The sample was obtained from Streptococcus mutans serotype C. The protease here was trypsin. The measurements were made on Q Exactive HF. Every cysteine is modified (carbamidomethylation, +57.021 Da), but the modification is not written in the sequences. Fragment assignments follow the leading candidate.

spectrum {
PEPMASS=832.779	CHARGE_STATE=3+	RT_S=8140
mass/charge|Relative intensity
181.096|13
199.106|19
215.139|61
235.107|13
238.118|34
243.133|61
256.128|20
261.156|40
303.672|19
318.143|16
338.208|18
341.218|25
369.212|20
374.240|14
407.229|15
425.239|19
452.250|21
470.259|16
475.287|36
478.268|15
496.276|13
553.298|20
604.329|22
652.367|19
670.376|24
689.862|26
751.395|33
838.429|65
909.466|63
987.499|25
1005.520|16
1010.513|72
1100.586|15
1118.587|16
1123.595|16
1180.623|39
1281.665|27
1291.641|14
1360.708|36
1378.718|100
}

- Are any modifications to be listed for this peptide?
  No, there is none to report.

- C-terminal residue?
  Lysine (K)

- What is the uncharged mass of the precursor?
  Taking the proton mass 1.00728 off the m/z and then multiplying by 3 gives 2495.315 Da.

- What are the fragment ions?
  1378.718 = y13+, 1010.513 = y9+, 838.429 = y7+, 909.466 = y8+, 243.133 = b2+, 215.139 = a2+, 261.156 = y2+, 1180.623 = y11+, 1360.708 = y13-H2O+, 475.287 = y4+, 238.118 = PTG-H2O internal, 751.395 = y6+, 1281.665 = y12+, 689.862 = y13++, 670.376 = b7+, 604.329 = y5+, 256.128 = PTG internal, 369.212 = LPTG internal, 553.298 = b6-H2O+, 425.239 = b4-H2O+, 652.367 = b7-H2O+, 199.106 = PT internal, 338.208 = b3-H2O+, 1005.520 = b10+, 1123.595 = y10+, 470.259 = PTGLT internal, 1100.586 = b11-H2O+, 374.240 = y3+, 496.276 = b5-H2O+, 235.107 = SF internal, 181.096 = PT-H2O internal

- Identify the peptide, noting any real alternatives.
  ELLSAGVTSFLPTGLTASFETLNK
Confidence: 99%